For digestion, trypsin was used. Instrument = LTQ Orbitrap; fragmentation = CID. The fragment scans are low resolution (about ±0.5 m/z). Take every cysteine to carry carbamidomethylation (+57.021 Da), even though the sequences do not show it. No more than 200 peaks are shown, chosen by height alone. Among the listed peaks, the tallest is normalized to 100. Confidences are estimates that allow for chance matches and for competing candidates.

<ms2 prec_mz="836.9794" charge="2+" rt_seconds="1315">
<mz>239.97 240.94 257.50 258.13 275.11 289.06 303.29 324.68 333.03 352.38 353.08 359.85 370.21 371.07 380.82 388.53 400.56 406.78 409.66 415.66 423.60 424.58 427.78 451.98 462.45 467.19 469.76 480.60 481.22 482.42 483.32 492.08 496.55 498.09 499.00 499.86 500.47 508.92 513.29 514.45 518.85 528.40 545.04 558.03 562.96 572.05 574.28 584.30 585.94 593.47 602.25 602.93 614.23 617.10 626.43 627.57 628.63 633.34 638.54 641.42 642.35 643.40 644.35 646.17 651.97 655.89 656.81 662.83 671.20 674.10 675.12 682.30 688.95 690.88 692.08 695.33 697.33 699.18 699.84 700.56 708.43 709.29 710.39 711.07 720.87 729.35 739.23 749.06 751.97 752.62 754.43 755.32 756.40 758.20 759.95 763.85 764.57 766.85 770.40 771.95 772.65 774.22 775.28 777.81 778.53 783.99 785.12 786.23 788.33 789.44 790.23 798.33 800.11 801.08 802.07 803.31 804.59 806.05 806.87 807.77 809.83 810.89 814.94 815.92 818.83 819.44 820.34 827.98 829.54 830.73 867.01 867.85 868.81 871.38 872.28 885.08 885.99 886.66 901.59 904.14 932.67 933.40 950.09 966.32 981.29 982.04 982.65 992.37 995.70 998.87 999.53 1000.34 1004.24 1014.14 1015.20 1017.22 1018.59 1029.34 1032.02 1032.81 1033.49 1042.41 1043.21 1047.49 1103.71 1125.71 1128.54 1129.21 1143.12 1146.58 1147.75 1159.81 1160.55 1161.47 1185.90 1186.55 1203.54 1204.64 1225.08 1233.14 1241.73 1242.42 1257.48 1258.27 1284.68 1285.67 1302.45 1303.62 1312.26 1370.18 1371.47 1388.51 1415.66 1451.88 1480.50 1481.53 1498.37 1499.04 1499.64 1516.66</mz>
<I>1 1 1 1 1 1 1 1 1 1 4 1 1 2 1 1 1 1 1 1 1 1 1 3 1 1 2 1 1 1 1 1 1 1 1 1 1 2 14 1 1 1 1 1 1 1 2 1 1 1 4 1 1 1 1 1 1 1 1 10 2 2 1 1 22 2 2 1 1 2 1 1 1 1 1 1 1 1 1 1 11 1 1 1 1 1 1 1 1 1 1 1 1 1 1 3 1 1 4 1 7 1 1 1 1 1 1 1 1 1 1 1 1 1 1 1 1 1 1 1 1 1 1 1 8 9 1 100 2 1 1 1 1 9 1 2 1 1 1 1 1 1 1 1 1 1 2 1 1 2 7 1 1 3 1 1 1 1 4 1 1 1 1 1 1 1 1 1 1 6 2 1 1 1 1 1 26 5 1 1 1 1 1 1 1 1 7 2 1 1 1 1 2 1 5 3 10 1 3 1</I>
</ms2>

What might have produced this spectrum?
EQIVGFQTEKPLKR
Conf.: 99%

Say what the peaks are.
prec-H2O++ at 827.98, y10 at 1203.54, y11++ at 651.97, y4 at 513.29, y12++ at 708.43, y5 at 641.42, y7 at 871.38, y8 at 999.53, y9 at 1146.58, y10 iso1 at 1204.64, y6 at 770.40, y10++ at 602.25, b3-H2O at 353.08, b3 at 371.07, y5 iso1 at 642.35, y9 iso1 at 1147.75, y7 iso1 at 872.28, y4 iso1 at 514.45, y8 iso1 at 1000.34

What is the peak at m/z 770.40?
Peak m/z 770.40 -> y6: the last 6 residues (EKPLKR), charge 1+.